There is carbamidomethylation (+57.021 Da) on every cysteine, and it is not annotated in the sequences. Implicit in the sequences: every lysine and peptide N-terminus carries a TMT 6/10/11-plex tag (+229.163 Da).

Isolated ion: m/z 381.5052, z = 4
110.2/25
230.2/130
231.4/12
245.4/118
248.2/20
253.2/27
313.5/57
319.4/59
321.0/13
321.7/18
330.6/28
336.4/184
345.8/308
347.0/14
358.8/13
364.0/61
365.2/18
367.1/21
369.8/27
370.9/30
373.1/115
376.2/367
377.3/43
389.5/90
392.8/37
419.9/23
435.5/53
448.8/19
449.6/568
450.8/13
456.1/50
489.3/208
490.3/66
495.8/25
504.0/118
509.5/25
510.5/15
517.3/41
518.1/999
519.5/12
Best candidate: RLWVLHLK (95%)
Modified residues: only the fixed ones
Chemical formula: C68[13C]8H125N17[15N]2O13
Precursor error: +0.2 ppm
Share of listed intensity explained: 68%
Cleavages seen: 5 of 7
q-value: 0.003
Source protein: Pleckstrin homology domain-containing family G member 1 (PLEKHG1, Q9ULL1)
Protein positions: 405-412
Neutral mass: 1521.992 Da
What each peak is:
immonium H: 110.2
y2(2+): 245.4
b6(3+): 345.8
y1: 376.2
y1 M+1: 377.3
b4(2+): 392.8
y5(2+): 419.9
b5(2+): 449.6
y2: 489.3
y2 M+1: 490.3
b6(2+): 518.1

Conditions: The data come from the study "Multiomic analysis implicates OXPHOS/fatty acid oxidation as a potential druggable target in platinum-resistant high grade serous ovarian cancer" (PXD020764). The sample was sourced from Homo sapiens. Enzyme used for proteolysis: trypsin. Which instrument and fragmentation? Orbitrap Fusion and CID. Fragments were measured at unit resolution, so match them within 0.5 m/z.